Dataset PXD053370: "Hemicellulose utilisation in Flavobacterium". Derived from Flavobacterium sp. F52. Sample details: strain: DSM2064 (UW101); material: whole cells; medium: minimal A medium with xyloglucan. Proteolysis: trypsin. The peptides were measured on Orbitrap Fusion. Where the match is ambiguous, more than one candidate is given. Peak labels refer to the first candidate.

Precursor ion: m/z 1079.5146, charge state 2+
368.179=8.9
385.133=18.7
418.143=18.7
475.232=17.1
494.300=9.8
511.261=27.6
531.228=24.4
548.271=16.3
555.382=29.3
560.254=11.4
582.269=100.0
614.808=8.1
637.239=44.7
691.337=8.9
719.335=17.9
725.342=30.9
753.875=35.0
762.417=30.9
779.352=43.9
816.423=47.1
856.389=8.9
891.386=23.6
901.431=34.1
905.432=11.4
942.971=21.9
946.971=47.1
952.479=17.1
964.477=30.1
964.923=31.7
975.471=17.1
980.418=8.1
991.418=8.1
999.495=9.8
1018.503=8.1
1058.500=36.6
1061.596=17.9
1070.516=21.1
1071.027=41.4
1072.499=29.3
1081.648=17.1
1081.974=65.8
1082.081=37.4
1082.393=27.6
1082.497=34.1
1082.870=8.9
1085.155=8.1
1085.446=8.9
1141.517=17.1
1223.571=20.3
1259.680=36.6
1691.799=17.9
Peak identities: 368.179 = b3 | 582.269 = b5 | 691.337 = a6 | 719.335 = b6 | 856.389 = b7 | 964.477 = y16²⁺ | 999.495 = y8-H2O | 1070.516 = p-H2O²⁺ | 1071.027 = p-H2O²⁺ iso1 | 1141.517 = b10 | 1691.799 = y14
Interpretation: MVHVDHHLGDQQEVMLNR
Confidence: 90%
Mass error: -2.8 ppm; Bonds covered: 7 of 17; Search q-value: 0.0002; Neutral mass: 2157.015 Da; Order not fixed by the main ion series: M1-V2, L8-D10, Q11-R18